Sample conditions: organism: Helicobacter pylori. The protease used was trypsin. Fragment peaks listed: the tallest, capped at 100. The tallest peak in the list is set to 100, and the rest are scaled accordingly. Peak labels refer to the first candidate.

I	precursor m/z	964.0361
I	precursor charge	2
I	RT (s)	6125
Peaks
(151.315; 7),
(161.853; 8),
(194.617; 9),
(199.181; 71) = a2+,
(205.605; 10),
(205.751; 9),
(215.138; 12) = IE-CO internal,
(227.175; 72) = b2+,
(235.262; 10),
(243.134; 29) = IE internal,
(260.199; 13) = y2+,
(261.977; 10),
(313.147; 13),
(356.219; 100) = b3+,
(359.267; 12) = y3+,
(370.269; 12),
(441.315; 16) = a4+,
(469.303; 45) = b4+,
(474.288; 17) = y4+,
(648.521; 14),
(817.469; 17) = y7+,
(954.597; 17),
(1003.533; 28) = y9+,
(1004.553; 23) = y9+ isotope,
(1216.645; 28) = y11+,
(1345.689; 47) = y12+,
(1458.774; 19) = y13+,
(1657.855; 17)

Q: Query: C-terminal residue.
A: K = lysine.

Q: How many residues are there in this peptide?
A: The peptide is 17 residues long.

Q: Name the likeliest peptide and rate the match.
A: IIELLENVDATEIDVLK
P(correct): 99%

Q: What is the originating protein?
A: Phosphoenolpyruvate synthase (ppsA, P56070, Helicobacter pylori), residues 63 to 79.

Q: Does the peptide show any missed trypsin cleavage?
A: Zero missed sites.

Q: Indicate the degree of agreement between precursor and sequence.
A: Using the theoretical m/z of 964.0353, one obtains an error of +0.8 ppm.